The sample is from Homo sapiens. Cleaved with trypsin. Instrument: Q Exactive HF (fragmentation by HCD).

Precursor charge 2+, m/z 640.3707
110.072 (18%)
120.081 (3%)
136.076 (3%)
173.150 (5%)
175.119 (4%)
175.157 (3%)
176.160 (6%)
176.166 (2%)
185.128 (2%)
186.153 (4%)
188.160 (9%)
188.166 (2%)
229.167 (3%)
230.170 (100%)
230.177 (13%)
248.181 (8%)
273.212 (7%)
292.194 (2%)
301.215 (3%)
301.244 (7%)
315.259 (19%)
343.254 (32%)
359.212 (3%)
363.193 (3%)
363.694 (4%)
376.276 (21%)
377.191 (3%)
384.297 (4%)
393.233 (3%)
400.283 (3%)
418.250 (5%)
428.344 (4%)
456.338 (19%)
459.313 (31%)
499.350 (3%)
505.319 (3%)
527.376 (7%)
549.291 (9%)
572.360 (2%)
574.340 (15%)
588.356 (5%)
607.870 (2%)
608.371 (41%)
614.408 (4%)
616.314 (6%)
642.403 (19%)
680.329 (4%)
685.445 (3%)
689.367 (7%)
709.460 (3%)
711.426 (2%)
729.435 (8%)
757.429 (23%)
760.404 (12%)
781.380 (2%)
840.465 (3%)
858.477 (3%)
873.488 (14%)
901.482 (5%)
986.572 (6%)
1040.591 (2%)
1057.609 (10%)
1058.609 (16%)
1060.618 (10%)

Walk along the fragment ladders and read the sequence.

With m/z 640.3707 and charge 2+, the precursor has a neutral mass of 1278.727 Da.

b series, read from the N-terminus, starting from a proton (1.007):
b1 343.254: +342.247 = L/I with the terminal +229.16
b2 456.338: +113.084 = L/I
b3 527.376: +71.038 = A
b4 642.403: +115.027 = D
b5 757.429: +115.026 = D
MH+ less water exceeds the last b ion by 504.29, corresponding to a mass that would fit K(+229.16) + M(+15.99)

These steps get as far as (+229.16)-LLADD[504.29 Da], leaving the gaps open. Leu and Ile weigh the same, so both are written L.

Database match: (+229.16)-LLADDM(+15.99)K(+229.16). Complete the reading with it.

504.29 Da is M(+15.99)K(+229.16), whose residues add up to 504.293.
Its calculated mass is 1278.726 Da, and the precursor gives 1278.727.

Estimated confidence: confident
Assignments: 230.17 whole tag, 608.37 prec-CH4SO²⁺, 343.25 b1, 459.31 y2-CH4SO, 757.43 b5, 376.28 y1, 315.26 a1, 456.34 b2, 642.40 b4, 574.34 y3-CH4SO, 873.49 y6-CH4SO, 760.40 y5-CH4SO, 729.44 a5, 527.38 b3, 689.37 y4-CH4SO, 428.34 a2, 614.41 a4, 840.47 b6-CH4SO